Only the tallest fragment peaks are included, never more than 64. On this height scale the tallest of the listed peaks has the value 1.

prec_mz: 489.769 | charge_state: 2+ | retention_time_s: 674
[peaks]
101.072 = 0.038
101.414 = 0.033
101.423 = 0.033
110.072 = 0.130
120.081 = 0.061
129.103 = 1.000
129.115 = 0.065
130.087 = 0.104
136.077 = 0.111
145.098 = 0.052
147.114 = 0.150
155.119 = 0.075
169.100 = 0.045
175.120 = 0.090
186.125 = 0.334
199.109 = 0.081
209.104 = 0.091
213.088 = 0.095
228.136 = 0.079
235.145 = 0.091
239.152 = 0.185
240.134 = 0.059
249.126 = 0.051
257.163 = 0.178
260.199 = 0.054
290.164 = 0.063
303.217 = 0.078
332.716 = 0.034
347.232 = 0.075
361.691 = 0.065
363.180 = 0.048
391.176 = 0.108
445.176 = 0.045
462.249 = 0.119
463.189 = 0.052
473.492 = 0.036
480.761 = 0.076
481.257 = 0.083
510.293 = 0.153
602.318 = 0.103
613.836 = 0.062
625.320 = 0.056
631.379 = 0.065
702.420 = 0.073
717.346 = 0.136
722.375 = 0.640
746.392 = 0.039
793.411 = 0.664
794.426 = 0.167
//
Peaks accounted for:
y1-H2O: 129.103
y1-NH3: 130.087
imm(Y): 136.077
y1: 147.114
b2-NH3: 169.100
b2: 186.125
internal PD: 213.088
b3-H2O: 239.152
b3-NH3: 240.134
b3: 257.163
y2: 260.199
y3: 347.232
y6^2: 361.691
precursor-H2O^2: 480.761
precursor-NH3^2: 481.257
y4: 510.293
y5: 625.320
y6: 722.375
y7: 793.411
What it could be:
  GKAPDYSIK, very strong
Chemical formula: C44H71N11O14
Theoretical neutral mass: 977.5182 Da
Share of listed intensity explained: 65%
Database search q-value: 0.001

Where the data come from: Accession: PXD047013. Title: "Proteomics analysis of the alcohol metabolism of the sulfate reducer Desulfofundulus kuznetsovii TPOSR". The sample was obtained from Desulfofundulus sp. TPOSR. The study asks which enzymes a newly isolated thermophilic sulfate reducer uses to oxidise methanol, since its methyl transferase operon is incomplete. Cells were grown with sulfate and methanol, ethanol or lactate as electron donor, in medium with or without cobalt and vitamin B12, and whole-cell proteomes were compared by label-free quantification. Recorded for this sample: strain: TPOSR (DSM 110707); genome: GCF_011393055.1; material: cells; treatment: methanol (20 mM) as electron donor; time: mid-exponential phase. Digestion was done with trypsin. Recorded with HCD fragmentation (instrument: Orbitrap Exploris 480).